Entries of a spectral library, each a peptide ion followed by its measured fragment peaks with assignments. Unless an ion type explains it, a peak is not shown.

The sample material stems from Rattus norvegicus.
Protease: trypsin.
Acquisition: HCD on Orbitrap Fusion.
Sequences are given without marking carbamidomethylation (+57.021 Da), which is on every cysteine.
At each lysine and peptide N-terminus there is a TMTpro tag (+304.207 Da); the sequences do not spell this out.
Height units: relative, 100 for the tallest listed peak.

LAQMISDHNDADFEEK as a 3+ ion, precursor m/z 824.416
225.098,13 (internal-DH-CO);
252.109,21 (internal-HN);
253.093,15 (internal-DH);
305.214,43 (intact tag);
367.136,17 (internal-DHN);
390.303,27 (a1);
418.298,70 (b1);
451.320,74 (y1);
489.335,49 (b2);
580.362,47 (y2);
589.399,10 (a3);
600.822,17 (b8++);
617.394,100 (b3);
657.843,15 (b9++);
658.345,17 (b9++ isotope);
691.394,9 (y3-H2O);
706.847,14 (b10-NH3++);
709.405,33 (y3);
715.357,40 (b10++);
720.440,14 (a4);
748.434,81 (b4);
808.389,25 (b12++);
856.473,47 (y4);
861.517,35 (b5);
948.549,17 (b6);
971.500,24 (y5);
1042.537,18 (y6);
1063.577,58 (b7);
1157.562,16 (y7);
1158.565,17 (y7 isotope);
1271.604,11 (y8)
Estimated probability: 99%

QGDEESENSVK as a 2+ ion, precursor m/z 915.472
305.214,82 (intact tag);
405.278,14 (a1);
433.272,38 (b1);
451.319,100 (y1);
550.388,35 (y2);
605.321,51 (b3);
637.421,13 (y3);
863.405,19 (b5);
906.963,18 (prec-NH3++);
950.438,16 (b6);
1079.483,17 (b7);
1193.522,18 (b8);
1225.620,21 (y8)
Estimated probability: 99%

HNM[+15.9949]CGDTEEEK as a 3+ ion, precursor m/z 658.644
221.640,24 (b1++);
231.097,12 (internal-TE);
278.662,100 (b2++);
281.679,9 (y2-H2O++);
305.214,26 (intact tag);
333.086,15 (internal-CGD);
352.179,56 (b3++);
414.278,29 (a1);
432.195,10 (b4++);
442.273,79 (b1);
451.320,84 (y1);
460.705,10 (b5++);
518.219,49 (b6++);
528.321,9 (a2);
556.316,46 (b2);
559.737,23 (b7-H2O++);
562.352,16 (y2-H2O);
580.362,57 (y2);
639.353,17 (b3-CH4SO);
691.394,18 (y3-H2O);
703.351,10 (b3);
709.405,50 (y3);
820.437,12 (y4-H2O);
838.448,23 (y4);
939.495,15 (y5);
971.432,10 (b6-CH4SO)
Estimated probability: 99%

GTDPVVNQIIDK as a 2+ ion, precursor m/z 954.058
197.128,4 (internal-PV);
243.109,5 (internal-NQ);
305.214,16 (intact tag);
342.177,4 (internal-VNQ);
356.193,4 (internal-NQI);
362.236,9 (b1);
451.320,46 (y1);
463.283,8 (b2);
538.298,5 (internal-PVVNQ);
566.347,20 (y2);
578.310,100 (b3);
675.364,4 (b4);
679.431,19 (y3);
746.437,8 (a5);
774.432,17 (b5);
792.515,7 (y4);
873.500,10 (b6);
920.573,4 (y5);
987.543,6 (b7);
1034.617,8 (y6);
1035.620,9 (y6 isotope);
1115.603,5 (b8);
1133.686,5 (y7);
1134.688,6 (y7 isotope);
1228.685,3 (b9);
1329.806,5 (y9)
Estimated probability: 99%

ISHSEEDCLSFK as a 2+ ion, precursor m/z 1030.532
305.214,72 (intact tag);
390.304,50 (a1);
418.298,100 (b1);
451.320,94 (y1);
505.331,29 (b2);
598.388,29 (y2);
614.394,17 (a3);
642.389,22 (b3);
685.421,37 (y3);
729.422,13 (b4);
858.462,16 (b5);
958.535,16 (y5);
1022.025,20 (prec-NH3++);
1102.531,11 (b7)
Estimated probability: 99%

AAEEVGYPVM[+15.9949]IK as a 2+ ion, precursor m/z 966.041
136.076,10 (immonium Y);
305.214,37 (intact tag);
344.164,13 (internal-PVM[+15.9949]);
348.256,22 (a1);
376.251,59 (b1);
447.288,25 (b2);
451.319,100 (y1);
564.403,29 (y2);
576.331,31 (b3);
647.440,41 (y3-CH4SO);
677.378,18 (a4);
705.373,89 (b4);
711.438,11 (y3);
776.445,18 (a5);
804.441,41 (b5);
843.561,86 (y5-CH4SO);
861.462,70 (b6);
907.558,32 (y5);
934.038,54 (prec-CH4SO++);
996.529,35 (a7);
1006.622,10 (y6-CH4SO);
1024.525,70 (b7);
1063.643,23 (y7-CH4SO);
1192.651,8 (a9);
1220.646,10 (b9)
Estimated probability: 99%